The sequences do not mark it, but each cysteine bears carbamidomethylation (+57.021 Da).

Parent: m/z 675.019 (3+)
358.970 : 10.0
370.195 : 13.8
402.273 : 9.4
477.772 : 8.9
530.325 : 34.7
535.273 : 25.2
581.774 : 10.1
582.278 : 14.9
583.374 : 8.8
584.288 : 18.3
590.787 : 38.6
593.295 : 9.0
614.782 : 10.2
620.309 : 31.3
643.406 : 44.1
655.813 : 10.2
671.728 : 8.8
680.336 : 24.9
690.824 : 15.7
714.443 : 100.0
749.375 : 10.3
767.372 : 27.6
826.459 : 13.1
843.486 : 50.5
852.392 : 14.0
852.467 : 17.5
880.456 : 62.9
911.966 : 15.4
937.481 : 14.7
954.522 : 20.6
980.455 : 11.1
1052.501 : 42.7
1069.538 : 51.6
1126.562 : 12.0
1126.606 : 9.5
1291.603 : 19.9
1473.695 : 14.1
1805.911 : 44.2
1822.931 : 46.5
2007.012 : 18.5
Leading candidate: TVGPHQFLGDQEAIQAAIK - 99%
Modified residues: none
Chemical formula: C90H143N25O28
Calculated monoisotopic mass: 2022.0534 Da
Backbone bonds with an ion: 11 of 18
Peak annotations:
y4 402.273
y5 530.325
y10-NH3(2+) 535.273
b11-H2O(2+) 581.774
b11-NH3(2+) 582.278
b11(2+) 590.787
b6 620.309
y6 643.406
b13(2+) 690.824
y7 714.443
b7-H2O 749.375
b7 767.372
y8-NH3 826.459
y8 843.486
a8 852.467
b8 880.456
y17(2+) 911.966
b9 937.481
y9-NH3 954.522
b10 1052.501
y10-NH3 1069.538
y11-NH3 1126.562
b12-H2O 1291.603
y17-NH3 1805.911
y17 1822.931

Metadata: Biological source: Bos taurus. The proteins had been digested by trypsin. Acquired on timsTOF.